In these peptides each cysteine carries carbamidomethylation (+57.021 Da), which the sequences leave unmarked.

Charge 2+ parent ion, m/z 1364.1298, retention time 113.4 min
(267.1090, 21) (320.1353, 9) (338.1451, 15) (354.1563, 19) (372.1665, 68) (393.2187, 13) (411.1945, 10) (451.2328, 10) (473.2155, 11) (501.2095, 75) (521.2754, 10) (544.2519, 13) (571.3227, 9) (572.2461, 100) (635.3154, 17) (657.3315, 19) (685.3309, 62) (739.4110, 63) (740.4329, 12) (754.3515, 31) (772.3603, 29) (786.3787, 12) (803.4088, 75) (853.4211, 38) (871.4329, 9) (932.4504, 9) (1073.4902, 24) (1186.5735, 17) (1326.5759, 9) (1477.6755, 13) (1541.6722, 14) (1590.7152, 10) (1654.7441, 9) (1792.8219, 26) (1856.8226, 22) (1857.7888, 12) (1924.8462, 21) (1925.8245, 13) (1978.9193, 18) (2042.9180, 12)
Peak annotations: 572.2461 b5, 501.2095 b4, 803.4088 y7, 372.1665 b3, 739.4110 y7-CH4SO, 685.3309 b6, 853.4211 b8-H2O, 754.3515 b7-H2O, 772.3603 b7, 1792.8219 y16-CH4SO, 1073.4902 b10, 1856.8226 y16, 267.1090 HE internal, 1924.8462 b17, 354.1563 b3-H2O, 657.3315 a6, 1978.9193 y18-CH4SO, 1186.5735 b11, 635.3154 y5, 338.1451 HEA internal, 1541.6722 y13, 393.2187 y3, 1477.6755 y13-CH4SO, 544.2519 a5, 786.3787 y7-NH3, 2042.9180 y18, 473.2155 a4, 451.2328 HEAL internal, 521.2754 y4, 1326.5759 y11, 932.4504 y8, 871.4329 b8, 1654.7441 y14, 571.3227 y5-CH4SO, 320.1353 HEA-H2O internal
Sequence: AYHEALSVSDITNSCFEPANQM[Oxidation]VK - 99%
Modifications: oxidation on M22
Chemical formula: C116H179N31O41S2
Precursor error: +4.9 ppm
Share of listed intensity explained: 94%
Bonds covered: 14 of 23
Taxon: Caenorhabditis elegans
Observed mass: 2726.245 Da
Order not shown by the fragments: A1-H3, S9-D10, T12-N13, S14-F16, P18-A19, M22-K24

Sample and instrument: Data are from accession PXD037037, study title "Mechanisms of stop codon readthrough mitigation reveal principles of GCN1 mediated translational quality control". The study covers Caenorhabditis elegans and Homo sapiens. Enzymatic digestion was performed using trypsin. Spectra were recorded on Q Exactive HF using HCD fragmentation.